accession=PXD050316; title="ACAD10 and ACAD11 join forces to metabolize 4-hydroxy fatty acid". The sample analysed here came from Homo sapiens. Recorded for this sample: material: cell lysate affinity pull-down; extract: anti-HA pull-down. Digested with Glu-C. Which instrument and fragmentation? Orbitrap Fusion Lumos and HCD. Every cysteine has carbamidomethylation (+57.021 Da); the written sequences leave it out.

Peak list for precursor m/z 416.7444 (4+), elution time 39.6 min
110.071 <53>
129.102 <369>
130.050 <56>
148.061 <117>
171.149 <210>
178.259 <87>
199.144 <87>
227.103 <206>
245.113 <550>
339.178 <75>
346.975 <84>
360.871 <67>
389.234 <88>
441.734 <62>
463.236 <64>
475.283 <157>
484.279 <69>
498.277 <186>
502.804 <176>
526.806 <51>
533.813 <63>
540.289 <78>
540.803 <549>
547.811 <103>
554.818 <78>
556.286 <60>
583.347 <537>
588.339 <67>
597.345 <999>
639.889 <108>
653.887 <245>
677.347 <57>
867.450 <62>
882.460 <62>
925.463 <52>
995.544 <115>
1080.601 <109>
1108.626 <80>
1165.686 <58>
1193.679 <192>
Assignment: VVKTHLRDMIILPE
Estimated confidence: 99%
Other candidates: none
PTMs: none | Calculated monoisotopic mass: 1662.9491 Da | Intensity explained: 57% | Bond coverage: 7 of 13 | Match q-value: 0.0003 | Protein: Small ribosomal subunit protein uS19 (RPS15, P62841) | Position in protein: 75-88 | Precursor neutral mass: 1662.948 Da
Peak identities:
148.061: y1
245.113: y2
199.144: b2
475.283: b8++
1080.601: b9
540.803: b9++
360.871: b9+++
1193.679: b10
597.345: b10++
653.887: b11++
130.050: y1-H2O
227.103: y2-H2O
588.339: b10-H2O++
171.149: a2
1165.686: a10
110.071: imm(H)